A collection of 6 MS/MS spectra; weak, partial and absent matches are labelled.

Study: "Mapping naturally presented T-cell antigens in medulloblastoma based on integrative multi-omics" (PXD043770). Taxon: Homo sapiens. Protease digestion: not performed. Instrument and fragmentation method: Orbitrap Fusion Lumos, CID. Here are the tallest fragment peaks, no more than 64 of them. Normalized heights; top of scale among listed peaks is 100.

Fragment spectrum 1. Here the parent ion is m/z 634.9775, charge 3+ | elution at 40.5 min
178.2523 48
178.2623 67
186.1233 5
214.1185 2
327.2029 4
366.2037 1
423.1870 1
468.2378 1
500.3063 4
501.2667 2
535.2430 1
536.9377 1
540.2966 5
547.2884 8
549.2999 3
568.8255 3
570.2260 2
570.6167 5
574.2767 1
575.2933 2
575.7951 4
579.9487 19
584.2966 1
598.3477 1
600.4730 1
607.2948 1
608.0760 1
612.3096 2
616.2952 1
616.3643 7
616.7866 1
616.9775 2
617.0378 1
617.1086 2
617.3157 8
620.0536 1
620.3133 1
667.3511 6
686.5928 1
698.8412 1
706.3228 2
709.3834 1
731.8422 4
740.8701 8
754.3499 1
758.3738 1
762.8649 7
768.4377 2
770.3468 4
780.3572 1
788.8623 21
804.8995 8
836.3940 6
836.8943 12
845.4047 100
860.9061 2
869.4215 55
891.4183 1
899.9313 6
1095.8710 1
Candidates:
- NVINGGSHAGNKLAM(ox)QEF	90%
Chemical formula: C80H127N25O27S; Error: +2.8 ppm; Order taken from the database: N1-V2, G5-K12, L13-A14
Ion assignments: 186.12 [a2], 214.12 [b2], 327.20 [b3], 423.19 [y3], 570.23 [y4], 575.29 [b12^2], 667.35 [b14^2], 731.84 [y14^2], 740.87 [b15^2], 754.35 [y6], 788.86 [y15^2], 804.90 [b16^2], 836.39 [y16-H2O^2], 836.89 [y16-NH3^2], 845.40 [y16^2], 860.91 [b17-NH3^2], 869.42 [b17^2]

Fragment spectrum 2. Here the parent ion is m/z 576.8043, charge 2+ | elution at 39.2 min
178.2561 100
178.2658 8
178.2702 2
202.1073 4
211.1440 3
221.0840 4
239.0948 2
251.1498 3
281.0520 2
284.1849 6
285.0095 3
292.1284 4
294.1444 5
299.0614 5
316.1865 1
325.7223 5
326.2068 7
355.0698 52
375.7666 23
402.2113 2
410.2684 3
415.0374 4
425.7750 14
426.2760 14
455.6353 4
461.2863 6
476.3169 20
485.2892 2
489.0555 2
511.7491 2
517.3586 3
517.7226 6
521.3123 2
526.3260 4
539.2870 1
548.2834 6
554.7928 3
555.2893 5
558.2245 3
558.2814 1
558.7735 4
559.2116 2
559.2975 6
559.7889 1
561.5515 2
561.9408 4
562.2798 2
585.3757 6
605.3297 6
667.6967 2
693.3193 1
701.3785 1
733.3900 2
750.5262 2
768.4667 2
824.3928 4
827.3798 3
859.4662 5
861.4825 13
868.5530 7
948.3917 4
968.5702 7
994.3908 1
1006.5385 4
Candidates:
- YQKQPTIFQ	90%
Chemical formula: C54H81N13O15; Error: -3.0 ppm; Source protein: Small ribosomal subunit protein uS17 (RPS11, P62280); Protein positions: 10-18; Organism: Homo sapiens; Order taken from the database: Y1-Q2, P5-I7
Ion assignments: 292.13 [b2], 294.14 [y2], 402.21 [b3-H2O], 548.28 [b4], 605.33 [y5], 733.39 [y6], 859.47 [b7], 861.48 [y7], 1006.54 [b8]

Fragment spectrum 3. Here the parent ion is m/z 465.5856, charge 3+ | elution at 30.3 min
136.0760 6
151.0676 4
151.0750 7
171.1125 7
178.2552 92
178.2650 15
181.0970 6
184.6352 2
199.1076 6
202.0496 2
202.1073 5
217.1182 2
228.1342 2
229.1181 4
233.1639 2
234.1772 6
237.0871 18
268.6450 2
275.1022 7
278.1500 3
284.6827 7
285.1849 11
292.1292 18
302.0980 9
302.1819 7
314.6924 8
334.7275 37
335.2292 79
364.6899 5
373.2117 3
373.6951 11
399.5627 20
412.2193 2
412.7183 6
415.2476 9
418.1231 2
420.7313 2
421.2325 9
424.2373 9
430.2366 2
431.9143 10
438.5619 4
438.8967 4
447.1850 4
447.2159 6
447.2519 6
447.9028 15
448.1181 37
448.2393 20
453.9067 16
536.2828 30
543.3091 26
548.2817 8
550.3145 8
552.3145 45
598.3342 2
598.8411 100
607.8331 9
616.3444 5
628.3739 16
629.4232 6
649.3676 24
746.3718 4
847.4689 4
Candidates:
- YQKQPTIFQNK	99%
Chemical formula: C64H99N17O18; Error: -0.3 ppm; Source protein: Small ribosomal subunit protein uS17 (RPS11, P62280); Protein positions: 10-20; Organism: Homo sapiens; Order taken from the database: K3-Q4, P5-T6, F8-K11
Ion assignments: 136.08 [immonium Y], 268.65 [y4^2], 275.10 [b2-NH3], 292.13 [b2], 364.69 [b6-H2O^2], 373.70 [b6^2], 421.23 [b7-H2O^2], 424.24 [y7^2], 430.24 [b7^2], 536.28 [y4], 543.31 [y9-H2O^2], 548.28 [b4], 552.31 [y9^2], 607.83 [y10-NH3^2], 616.34 [y10^2], 649.37 [y5], 847.47 [y7]

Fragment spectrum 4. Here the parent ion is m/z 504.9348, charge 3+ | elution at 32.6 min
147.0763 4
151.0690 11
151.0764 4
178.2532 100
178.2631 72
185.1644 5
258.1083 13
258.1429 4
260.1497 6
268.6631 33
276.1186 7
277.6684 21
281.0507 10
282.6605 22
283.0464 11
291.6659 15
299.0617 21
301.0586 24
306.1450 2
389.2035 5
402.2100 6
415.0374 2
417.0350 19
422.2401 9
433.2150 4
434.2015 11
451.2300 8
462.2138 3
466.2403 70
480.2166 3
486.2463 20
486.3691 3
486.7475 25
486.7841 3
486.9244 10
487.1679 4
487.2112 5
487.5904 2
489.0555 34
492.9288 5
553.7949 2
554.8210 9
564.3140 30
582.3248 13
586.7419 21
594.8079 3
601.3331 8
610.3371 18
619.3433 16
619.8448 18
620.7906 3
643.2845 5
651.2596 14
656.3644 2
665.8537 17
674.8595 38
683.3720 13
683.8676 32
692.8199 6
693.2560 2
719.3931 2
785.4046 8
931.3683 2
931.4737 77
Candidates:
- EKNPLPSKETIEQ	90%
Chemical formula: C65H109N17O24; Error: -0.4 ppm; Source protein: Thymosin beta-4 (TMSB4X, P62328); Protein positions: 25-37; Organism: Homo sapiens; Order taken from the database: E1-K2, N3-L5, P6-T10
Ion assignments: 147.08 [y1], 258.11 [y2-H2O], 258.14 [b2], 276.12 [y2], 282.66 [b5-H2O^2], 291.67 [b5^2], 389.20 [y3], 422.24 [int NPLP], 451.23 [b4-H2O], 466.24 [y8^2], 553.79 [b10-H2O^2], 564.31 [b5-H2O], 582.32 [b5], 610.34 [b11-H2O^2], 619.34 [b11^2], 619.84 [b11^2 M+1], 656.36 [int PSKETI], 674.86 [b12-H2O^2], 683.37 [y12-H2O^2], 683.87 [b12^2], 931.47 [y8]

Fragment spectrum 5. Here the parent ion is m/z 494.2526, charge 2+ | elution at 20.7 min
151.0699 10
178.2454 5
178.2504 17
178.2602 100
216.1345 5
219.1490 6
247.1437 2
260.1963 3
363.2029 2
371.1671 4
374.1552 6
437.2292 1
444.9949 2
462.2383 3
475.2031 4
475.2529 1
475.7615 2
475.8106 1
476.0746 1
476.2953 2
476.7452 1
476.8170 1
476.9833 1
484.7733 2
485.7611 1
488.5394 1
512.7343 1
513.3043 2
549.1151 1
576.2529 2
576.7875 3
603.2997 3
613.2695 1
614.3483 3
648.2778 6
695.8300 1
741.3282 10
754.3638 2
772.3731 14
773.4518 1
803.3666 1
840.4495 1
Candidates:
- SKPVTTPEE	95%
Chemical formula: C42H70N10O17; Error: -1.4 ppm; Source protein: 60 kDa heat shock protein, mitochondrial (HSPD1, P10809); Protein positions: 159-167; Organism: Homo sapiens; Order taken from the database: S1-K2, P3-V4, P7-E8
Ion assignments: 216.13 [b2], 374.16 [y3], 475.20 [y4], 513.30 [b5], 576.25 [y5], 614.35 [b6], 754.36 [y7-H2O], 772.37 [y7], 840.45 [b8]

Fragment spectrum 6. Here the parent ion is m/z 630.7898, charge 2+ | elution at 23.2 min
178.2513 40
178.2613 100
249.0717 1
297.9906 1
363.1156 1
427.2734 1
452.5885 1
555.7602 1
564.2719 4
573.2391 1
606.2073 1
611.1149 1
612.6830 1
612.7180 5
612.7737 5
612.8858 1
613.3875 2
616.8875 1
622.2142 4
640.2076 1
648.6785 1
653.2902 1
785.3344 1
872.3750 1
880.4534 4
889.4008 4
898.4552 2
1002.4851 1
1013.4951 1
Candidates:
- EEIGGGQKVNDD	65%
- EEIQRLEDND	25%
Different peptides fit this precursor.
Ion assignments for the first candidate: 249.07 [y2], 363.12 [y3], 555.76 [b11-NH3^2], 564.27 [b11^2], 653.29 [b7-H2O], 872.38 [y9-NH3], 880.45 [b9-H2O], 889.40 [y9], 898.46 [b9], 1002.49 [y10]